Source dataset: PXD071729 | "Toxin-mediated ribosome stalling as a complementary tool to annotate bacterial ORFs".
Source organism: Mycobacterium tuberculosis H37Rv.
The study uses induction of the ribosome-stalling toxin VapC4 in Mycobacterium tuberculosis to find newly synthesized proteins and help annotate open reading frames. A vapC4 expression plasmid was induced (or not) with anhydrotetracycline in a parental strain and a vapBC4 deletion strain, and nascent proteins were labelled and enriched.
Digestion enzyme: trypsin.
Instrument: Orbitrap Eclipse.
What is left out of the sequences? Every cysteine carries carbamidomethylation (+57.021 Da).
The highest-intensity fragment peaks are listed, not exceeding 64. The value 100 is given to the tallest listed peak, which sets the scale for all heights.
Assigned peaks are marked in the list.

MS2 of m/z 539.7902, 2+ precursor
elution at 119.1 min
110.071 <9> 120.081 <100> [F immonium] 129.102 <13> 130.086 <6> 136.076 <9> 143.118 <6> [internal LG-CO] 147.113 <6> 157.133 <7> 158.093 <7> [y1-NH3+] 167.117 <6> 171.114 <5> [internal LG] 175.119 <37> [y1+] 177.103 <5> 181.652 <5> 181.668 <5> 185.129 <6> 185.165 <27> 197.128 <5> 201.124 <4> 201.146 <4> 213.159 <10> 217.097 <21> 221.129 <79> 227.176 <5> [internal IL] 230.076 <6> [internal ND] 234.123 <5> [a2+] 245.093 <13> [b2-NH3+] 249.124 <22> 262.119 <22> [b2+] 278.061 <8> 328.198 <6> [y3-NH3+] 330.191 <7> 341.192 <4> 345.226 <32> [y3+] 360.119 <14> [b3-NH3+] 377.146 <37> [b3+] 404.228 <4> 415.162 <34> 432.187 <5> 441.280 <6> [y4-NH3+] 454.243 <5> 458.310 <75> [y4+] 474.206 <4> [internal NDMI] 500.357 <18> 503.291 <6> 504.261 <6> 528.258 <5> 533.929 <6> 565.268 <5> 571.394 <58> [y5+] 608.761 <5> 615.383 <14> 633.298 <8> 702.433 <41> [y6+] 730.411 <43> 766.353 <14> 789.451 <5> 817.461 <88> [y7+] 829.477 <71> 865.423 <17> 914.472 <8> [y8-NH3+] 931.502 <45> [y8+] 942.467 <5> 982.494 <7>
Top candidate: FNDMILGLR [near certain]
Elemental formula: C48H79N13O13S | Calculated monoisotopic mass: 1077.5641 Da | Mass error: +1.6 ppm | Explained intensity: 53% | Cleavages seen: 7 of 8 | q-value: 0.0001 | Organism: Mycobacterium tuberculosis | Order taken from the database: G7-L8